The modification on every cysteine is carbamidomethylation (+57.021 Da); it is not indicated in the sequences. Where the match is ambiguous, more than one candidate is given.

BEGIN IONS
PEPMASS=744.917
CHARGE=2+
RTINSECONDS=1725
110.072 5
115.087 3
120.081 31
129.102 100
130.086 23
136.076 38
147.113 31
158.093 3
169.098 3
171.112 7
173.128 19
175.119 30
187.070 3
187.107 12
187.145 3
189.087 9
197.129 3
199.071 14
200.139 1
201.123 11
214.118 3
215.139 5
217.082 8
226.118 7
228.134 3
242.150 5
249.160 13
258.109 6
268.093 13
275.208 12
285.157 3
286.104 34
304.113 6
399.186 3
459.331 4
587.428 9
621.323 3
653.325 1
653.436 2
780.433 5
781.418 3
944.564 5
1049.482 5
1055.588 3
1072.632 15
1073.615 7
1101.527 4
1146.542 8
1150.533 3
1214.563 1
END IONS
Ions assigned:
m/z 147.113: y1
m/z 275.208: y2
m/z 459.331: y4
m/z 587.428: y5
m/z 944.564: y8
m/z 1072.632: y9
m/z 217.082: b2
m/z 304.113: b3
m/z 1101.527: b10
m/z 129.102: y1-H2O
m/z 130.086: y1-NH3
m/z 199.071: b2-H2O
m/z 286.104: b3-H2O
m/z 399.186: b4-H2O
m/z 189.087: a2
Assignment: DTSIQEIDKAIKK, 0.99
Modified residues: none
Formula: C64H113N17O23
Matched intensity: 51%
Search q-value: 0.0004
Source protein: Glyceraldehyde-3-phosphate dehydrogenase (LMXM_29_2980, E9B170)
Organism: Leishmania mexicana

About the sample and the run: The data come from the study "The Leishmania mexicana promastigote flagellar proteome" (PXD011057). Species: Leishmania mexicana MHOM/GT/2001/U1103. Conditions of this sample: run type: fraction series; time: promastigote stage; material: deflagellated cell bodies; extract: detergent-soluble (1% octylglucoside supernatant); fraction: gel slice 3. Proteolytic enzyme: trypsin. Data acquired on Q Exactive.